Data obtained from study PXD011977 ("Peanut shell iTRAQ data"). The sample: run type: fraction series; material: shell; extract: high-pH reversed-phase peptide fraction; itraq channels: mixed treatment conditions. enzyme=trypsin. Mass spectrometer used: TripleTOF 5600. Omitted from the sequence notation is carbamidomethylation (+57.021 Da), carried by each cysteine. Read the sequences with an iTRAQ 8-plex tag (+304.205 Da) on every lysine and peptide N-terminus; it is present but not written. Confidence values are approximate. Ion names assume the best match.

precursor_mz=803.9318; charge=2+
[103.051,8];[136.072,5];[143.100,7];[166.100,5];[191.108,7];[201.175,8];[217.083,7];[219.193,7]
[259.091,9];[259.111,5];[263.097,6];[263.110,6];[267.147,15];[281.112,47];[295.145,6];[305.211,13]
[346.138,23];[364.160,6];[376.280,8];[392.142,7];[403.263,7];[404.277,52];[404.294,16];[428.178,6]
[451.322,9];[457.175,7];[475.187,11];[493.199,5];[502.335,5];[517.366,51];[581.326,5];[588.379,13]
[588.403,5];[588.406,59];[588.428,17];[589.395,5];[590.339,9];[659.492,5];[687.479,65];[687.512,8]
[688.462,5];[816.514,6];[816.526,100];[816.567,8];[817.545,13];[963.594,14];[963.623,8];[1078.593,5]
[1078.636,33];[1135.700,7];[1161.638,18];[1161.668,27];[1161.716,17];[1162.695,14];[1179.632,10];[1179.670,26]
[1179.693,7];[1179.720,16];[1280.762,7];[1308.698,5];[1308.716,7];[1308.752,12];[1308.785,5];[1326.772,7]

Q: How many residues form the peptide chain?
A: It contains 11 residues.

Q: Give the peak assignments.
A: 263.10 -> y2-H2O, 281.11 -> y2, 305.21 -> whole tag, 376.28 -> a1, 404.28 -> b1, 428.18 -> y3, 517.37 -> b2, 588.40 -> b3, 687.48 -> b4, 816.51 -> b5, 963.59 -> b6, 1078.59 -> b7, 1161.64 -> b8-H2O, 1179.67 -> b8, 1308.72 -> b9-H2O

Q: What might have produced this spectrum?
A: VIAVEFDTFFD
Confidence: 0.99
Other contenders: none found

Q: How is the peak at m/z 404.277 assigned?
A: The ion b1 accounts for m/z 404.277: the first residue (V), charge 1+.